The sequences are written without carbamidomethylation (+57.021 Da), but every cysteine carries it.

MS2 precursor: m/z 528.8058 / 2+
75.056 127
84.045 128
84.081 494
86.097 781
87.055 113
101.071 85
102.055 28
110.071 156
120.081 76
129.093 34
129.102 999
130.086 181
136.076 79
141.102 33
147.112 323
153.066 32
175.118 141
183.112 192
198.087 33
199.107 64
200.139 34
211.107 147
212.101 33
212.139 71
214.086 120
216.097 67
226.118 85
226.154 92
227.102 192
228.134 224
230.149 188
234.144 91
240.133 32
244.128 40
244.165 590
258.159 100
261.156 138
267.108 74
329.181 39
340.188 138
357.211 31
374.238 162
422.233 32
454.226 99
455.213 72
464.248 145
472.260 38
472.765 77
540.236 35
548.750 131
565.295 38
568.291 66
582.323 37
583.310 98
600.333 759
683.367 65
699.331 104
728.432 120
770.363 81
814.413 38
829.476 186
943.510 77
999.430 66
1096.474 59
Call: LNTKPELNK
Match confidence: 0.99
Error: -0.4 ppm | Species: Mytilus edulis | Order not shown by the fragments: P5-E6
Fragment ions:
75.056 127 ?
84.045 128 imm E-H2O
84.081 494 imm K-NH3
86.097 781 imm L/I
87.055 113 imm N
101.071 85 ?
102.055 28 imm E
110.071 156 ?
120.081 76 ?
129.093 34 ?
129.102 999 y1-H2O
130.086 181 y1-NH3
136.076 79 ?
141.102 33 ?
147.112 323 y1
153.066 32 ?
175.118 141 ?
183.112 192 ?
198.087 33 ?
199.107 64 ?
200.139 34 a2
211.107 147 b2-NH3
212.101 33 ?
212.139 71 ?
214.086 120 ?
216.097 67 ?
226.118 85 ?
226.154 92 ?
227.102 192 ?
228.134 224 b2
230.149 188 ?
234.144 91 ?
240.133 32 ?
244.128 40 y2-NH3
244.165 590 ?
258.159 100 ?
261.156 138 y2
267.108 74 ?
329.181 39 b3
340.188 138 int. PEL
357.211 31 y3-NH3
374.238 162 y3
422.233 32 ?
454.226 99 int. PELN
455.213 72 ?
464.248 145 ?
472.260 38 y8++
472.765 77 ?
540.236 35 ?
548.750 131 ?
565.295 38 ?
568.291 66 ?
582.323 37 y5-H2O
583.310 98 y5-NH3
600.333 759 y5
683.367 65 b6
699.331 104 ?
728.432 120 y6
770.363 81 ?
814.413 38 ?
829.476 186 y7
943.510 77 y8
999.430 66 ?
1096.474 59 ?

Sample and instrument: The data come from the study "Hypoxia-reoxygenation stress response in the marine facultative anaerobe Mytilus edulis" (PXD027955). The sample derives from Mytilus edulis. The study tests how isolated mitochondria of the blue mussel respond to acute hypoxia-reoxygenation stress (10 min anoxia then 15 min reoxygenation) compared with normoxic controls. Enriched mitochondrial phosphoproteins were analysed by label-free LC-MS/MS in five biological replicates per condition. Recorded for this sample: material: digestive gland mitochondria; extract: phosphoprotein enrichment; treatment: hypoxia-reoxygenation (10 min anoxia, 15 min reoxygenation). The protease used was trypsin. Data acquired on Q Exactive.